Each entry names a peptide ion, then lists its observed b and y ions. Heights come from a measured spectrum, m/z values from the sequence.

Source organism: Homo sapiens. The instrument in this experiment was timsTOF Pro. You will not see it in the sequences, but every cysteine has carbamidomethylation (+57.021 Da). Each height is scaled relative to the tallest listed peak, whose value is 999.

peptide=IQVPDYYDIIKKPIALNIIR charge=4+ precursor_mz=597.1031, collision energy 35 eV
(455.298;921) "y8²⁺"
(515.330;359) "y4"
(519.345;985) "y9²⁺"
(583.393;999) "y10²⁺"
(628.414;485) "y5"
(696.477;668) "y12²⁺"
(699.451;70) "y6"
(716.361;401) "b6"
(812.535;422) "y7"
(909.588;739) "y8"
(917.053;471) "y15²⁺"
(974.567;506) "y16²⁺"
(1023.093;654) "y17²⁺"
(1037.683;345) "y9"
(1165.778;211) "y10"

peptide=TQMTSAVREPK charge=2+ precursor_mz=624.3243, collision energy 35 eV
(628.378;999) "y5"
(699.415;843) "y6"
(786.447;651) "y7"
(887.495;431) "y8"
(1018.535;596) "y9"

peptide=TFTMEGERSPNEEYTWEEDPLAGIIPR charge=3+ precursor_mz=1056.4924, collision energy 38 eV
(272.172;799) "y2"
(385.256;882) "y3"
(555.361;716) "y5"
(610.254;699) "b5"
(626.398;325) "y6"
(748.891;716) "y13²⁺"
(830.422;941) "y14²⁺"
(836.351;899) "b14²⁺"
(836.535;450) "y8"
(886.875;999) "b15²⁺"
(951.562;549) "y9"
(952.419;533) "b8"
(1044.436;699) "b17²⁺"
(1080.605;558) "y10"
(1108.958;575) "b18²⁺"
(1166.471;433) "b19²⁺"
(1209.647;325) "y11"
(1307.058;741) "b22²⁺"
(1395.727;158) "y12"
(1496.774;425) "y13"